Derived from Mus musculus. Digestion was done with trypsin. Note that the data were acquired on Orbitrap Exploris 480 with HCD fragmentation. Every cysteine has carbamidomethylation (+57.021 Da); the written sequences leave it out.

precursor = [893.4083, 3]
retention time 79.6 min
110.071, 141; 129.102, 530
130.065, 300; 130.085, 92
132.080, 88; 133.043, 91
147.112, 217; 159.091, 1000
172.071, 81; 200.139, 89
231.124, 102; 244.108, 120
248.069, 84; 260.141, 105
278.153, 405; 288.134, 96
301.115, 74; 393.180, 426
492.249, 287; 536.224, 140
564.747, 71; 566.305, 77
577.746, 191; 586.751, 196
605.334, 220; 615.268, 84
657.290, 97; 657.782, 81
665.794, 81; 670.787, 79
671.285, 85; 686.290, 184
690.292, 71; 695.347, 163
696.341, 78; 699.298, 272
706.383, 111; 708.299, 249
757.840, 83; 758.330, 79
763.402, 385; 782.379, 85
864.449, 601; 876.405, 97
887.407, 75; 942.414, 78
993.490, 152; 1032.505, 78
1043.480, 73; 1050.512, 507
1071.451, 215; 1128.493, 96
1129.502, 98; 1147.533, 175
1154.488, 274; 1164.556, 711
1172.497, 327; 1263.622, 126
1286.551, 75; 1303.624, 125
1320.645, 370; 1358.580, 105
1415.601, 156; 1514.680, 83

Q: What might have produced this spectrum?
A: AKHTQESCETWGVNGETGTLVDMK
ID confidence: 0.99

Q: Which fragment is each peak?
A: imm H (110.071) | y1-18 (129.102) | y1-17 (130.085) | imm C(cam) (133.043) | y1 (147.112) | imm W (159.091) | NG internal (172.071) | b2 (200.139) | WG internal (244.108) | SC internal (248.069) | y2-18 (260.141) | y2 (278.153) | TW internal (288.134) | NGE internal (301.115) | y3 (393.180) | y4 (492.249) | b9^2+ (536.224) | b5 (566.305) | b10-18^2+ (577.746) | b10^2+ (586.751) | y5 (605.334) | b11-18^2+ (670.787) | b11-17^2+ (671.285) | b6 (695.347) | b12-18^2+ (699.298) | y6 (706.383) | b12^2+ (708.299) | b13^2+ (757.840) | y7 (763.402) | b7 (782.379) | y8 (864.449) | prec-18^3+ (887.407) | b8 (942.414) | y9 (993.490) | y10-18 (1032.505) | y10 (1050.512) | b9 (1071.451) | y11-17 (1147.533) | b10-18 (1154.488) | y11 (1164.556) | b10 (1172.497) | y12 (1263.622) | y13-17 (1303.624) | y13 (1320.645) | b11 (1358.580) | b12 (1415.601) | b13 (1514.680)

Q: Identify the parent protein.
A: T-complex protein 1 subunit gamma (Cct3, P80318), residues 468 to 491.

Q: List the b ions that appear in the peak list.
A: b2, b5, b6, b7, b8, b9, b10, b11, b12 and b13.

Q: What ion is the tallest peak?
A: m/z 159.091 represents imm W, namely the immonium ion of tryptophan.

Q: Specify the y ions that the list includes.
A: y1, y2, y3, y4, y5, y6, y7, y8, y9, y10, y11, y12 and y13.